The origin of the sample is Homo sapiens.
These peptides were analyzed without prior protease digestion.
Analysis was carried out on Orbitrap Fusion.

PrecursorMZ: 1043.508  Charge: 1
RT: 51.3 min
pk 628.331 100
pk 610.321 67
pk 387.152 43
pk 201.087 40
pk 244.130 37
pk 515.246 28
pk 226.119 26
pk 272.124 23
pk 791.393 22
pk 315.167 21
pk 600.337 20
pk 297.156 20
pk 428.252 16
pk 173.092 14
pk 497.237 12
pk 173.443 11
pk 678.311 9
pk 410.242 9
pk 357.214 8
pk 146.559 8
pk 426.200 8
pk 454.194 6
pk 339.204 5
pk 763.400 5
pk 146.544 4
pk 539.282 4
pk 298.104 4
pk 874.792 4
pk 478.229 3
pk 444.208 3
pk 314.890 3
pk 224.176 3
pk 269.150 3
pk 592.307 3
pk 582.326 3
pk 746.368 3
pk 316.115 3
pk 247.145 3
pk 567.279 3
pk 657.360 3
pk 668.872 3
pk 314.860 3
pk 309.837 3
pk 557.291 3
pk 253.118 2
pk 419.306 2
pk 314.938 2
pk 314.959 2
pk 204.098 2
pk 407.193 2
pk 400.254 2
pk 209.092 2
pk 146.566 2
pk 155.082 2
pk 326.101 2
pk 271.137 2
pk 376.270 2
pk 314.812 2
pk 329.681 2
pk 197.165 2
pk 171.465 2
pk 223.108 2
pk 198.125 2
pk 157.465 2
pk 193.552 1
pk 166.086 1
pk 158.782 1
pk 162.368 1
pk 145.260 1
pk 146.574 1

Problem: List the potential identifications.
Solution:
1. AEADKIYSF (firm)

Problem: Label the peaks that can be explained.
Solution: 628.331 -> b6 | 610.321 -> b6-18 | 387.152 -> b4 | 201.087 -> b2 | 244.130 -> a3 | 515.246 -> b5 | 272.124 -> b3 | 791.393 -> b7 | 315.167 -> internal-ADK | 600.337 -> a6 | 428.252 -> internal-ADKI | 173.092 -> a2 | 497.237 -> b5-18 | 357.214 -> internal-DKI | 763.400 -> a7 | 298.104 -> internal-EAD-18 | 444.208 -> internal-EADK | 316.115 -> internal-EAD | 657.360 -> y5 | 253.118 -> y2 | 166.086 -> y1